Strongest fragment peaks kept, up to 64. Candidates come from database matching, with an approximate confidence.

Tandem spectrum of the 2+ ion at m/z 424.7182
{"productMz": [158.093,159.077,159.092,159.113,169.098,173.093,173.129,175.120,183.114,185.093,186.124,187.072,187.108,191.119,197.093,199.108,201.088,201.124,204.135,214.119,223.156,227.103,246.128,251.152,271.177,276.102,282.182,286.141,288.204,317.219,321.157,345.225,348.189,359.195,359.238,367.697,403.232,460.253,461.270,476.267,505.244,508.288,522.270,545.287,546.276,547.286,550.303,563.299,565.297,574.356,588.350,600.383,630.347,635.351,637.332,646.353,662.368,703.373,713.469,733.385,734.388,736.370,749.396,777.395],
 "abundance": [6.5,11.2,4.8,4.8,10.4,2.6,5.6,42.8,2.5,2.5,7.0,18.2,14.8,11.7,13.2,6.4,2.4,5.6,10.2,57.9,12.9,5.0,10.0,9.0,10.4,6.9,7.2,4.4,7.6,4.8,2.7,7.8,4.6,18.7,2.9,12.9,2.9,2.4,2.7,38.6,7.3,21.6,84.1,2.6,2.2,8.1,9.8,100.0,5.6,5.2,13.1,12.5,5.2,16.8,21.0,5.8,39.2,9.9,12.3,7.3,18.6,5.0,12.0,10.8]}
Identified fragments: 175.120 is y1 +R | 288.204 is y2 +L | 476.267 is y4 +GM | 563.299 is y5 +S | 662.368 is y6 +V | 777.395 is y7 +D | 187.072 is b2 +AD | 286.141 is b3 +V | 158.093 is y1-NH3 | 271.177 is y2-NH3 | 545.287 is y5-H2O | 546.276 is y5-NH3 | 159.077 is a2 | 276.102 is internal SGM
Peptide: ADVSGMLR, 0.99
Modified residues: none
Theoretical neutral mass: 847.4222 Da
Error: -0.4 ppm
Backbone bonds with an ion: 6 of 7
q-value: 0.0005
Protein match: V-type proton ATPase subunit a (THAPSDRAFT_40728, B8C2N9)
Precursor neutral mass: 847.422 Da
Residues whose order the peaks leave open: G5-M6

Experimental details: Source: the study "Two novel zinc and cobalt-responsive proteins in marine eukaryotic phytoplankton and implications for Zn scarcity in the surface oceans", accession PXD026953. Sample details: organism: Thalassiosira pseudonana; strain: CCMP1335; material: whole cells; treatment: cobalt added (no zinc); time: log phase; medium: EDTA-buffered trace metal seawater medium. enzyme=trypsin. Instrument | Q Exactive.